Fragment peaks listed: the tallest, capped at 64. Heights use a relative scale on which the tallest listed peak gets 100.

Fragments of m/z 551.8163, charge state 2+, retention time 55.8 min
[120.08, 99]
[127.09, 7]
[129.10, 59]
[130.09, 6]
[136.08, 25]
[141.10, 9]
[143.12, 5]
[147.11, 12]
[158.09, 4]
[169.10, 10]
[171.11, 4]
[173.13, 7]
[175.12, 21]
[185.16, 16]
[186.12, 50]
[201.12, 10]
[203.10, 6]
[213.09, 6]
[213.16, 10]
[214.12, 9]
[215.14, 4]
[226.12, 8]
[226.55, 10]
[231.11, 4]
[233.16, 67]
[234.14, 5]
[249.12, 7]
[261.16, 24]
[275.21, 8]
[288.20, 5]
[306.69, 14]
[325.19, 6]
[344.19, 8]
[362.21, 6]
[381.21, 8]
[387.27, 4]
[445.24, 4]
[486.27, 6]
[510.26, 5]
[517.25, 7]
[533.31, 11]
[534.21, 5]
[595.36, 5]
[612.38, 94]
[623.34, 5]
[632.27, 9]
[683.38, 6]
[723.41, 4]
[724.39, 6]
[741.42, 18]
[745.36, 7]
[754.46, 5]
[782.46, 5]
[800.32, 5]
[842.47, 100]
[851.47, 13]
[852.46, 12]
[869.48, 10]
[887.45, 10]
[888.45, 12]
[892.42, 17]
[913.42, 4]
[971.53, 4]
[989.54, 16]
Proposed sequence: LFTEPQVIR (prob. 0.99)
Modifications: none | Elemental formula: C51H83N13O14 | Calculated mass: 1101.6182 Da | Precursor mass error: -0.2 ppm | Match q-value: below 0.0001 | From protein: Uncharacterized protein (Ferpe_1333, H9UD17) | Position in protein: 223-231 | Species: Fervidobacterium pennivorans | Cleavage: one end was not made by the enzyme | Order taken from the database: P5-Q6
Interpreted peaks: {"y_1 +R": 175.12, "y_2 +I": 288.20, "y_3 +V": 387.27, "y_5 +PQ": 612.38, "y_5 2+": 306.69, "y_6 +E": 741.42, "y_7 +T": 842.47, "y_8 +F": 989.54, "b_2 +LF": 261.16, "b_3 +T": 362.21, "y_1-NH3": 158.09, "y_5-NH3": 595.36, "y_6-H2O": 723.41, "y_8-H2O": 971.53, "y_8-H2O 2+": 486.27, "b_3-H2O": 344.19, "a_2": 233.16, "VI-CO internal": 185.16, "VI internal": 213.16, "PQ internal": 226.12, "FT-H2O internal": 231.11, "FT internal": 249.12, "PQV internal": 325.19, "immonium F": 120.08}

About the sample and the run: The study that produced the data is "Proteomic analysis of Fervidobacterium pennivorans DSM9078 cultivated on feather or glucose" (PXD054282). Taxonomy: Fervidobacterium pennivorans DSM 9078. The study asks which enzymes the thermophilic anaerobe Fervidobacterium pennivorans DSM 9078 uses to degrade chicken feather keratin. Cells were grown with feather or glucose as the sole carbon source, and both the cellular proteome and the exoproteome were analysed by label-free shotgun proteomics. Protease used: trypsin. MS/MS acquired on Orbitrap Exploris 480.